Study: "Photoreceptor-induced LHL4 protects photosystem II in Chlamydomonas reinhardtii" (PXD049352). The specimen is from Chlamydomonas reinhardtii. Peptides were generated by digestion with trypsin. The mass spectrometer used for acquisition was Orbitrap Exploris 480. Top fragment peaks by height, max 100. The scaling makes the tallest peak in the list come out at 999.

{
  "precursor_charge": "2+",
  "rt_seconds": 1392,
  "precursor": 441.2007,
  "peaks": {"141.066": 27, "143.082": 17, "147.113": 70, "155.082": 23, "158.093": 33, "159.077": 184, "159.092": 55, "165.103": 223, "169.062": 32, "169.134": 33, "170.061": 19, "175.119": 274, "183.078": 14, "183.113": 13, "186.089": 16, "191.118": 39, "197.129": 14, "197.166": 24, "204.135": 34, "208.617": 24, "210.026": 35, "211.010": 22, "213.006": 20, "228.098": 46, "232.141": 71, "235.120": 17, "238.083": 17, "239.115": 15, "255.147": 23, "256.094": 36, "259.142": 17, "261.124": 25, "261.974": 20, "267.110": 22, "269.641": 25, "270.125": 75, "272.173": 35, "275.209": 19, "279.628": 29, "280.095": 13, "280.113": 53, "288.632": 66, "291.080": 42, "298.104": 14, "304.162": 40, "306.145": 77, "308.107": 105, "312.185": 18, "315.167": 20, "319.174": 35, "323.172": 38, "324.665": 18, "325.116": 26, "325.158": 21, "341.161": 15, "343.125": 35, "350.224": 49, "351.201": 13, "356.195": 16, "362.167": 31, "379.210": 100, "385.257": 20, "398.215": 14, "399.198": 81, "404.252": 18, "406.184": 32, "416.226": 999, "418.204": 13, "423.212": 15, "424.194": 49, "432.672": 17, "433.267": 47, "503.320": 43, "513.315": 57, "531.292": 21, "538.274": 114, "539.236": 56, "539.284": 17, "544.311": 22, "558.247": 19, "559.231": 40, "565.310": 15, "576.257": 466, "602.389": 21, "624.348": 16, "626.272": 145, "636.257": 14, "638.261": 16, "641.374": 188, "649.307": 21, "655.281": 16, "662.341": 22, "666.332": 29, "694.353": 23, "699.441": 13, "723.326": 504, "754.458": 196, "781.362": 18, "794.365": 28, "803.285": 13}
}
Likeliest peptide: SAFC(cam)PGSR
Confidence in the match: confident, 98%
Lower-ranked matches: none
Modifications: carbamidomethylation on C4 | Calculated mass: 880.3861 Da | Error: +0.8 ppm | Bonds covered: 6 of 7 | Taxon: Chlamydomonas reinhardtii | Observed mass: 880.387 Da
What each peak is:
141.07 → b2-H2O
155.08 → int(PG)
158.09 → y1-NH3
159.08 → b2
175.12 → y1
208.62 → y4^2
279.63 → y5-H2O^2
280.11 → int(FC(cam)-CO)
288.63 → y5^2
306.15 → b3
308.11 → int(FC(cam))
319.17 → y3
362.17 → y6^2
398.22 → y4-H2O
399.20 → y4-NH3
416.23 → y4
558.25 → y5-H2O
559.23 → y5-NH3
576.26 → y5
723.33 → y6
794.37 → y7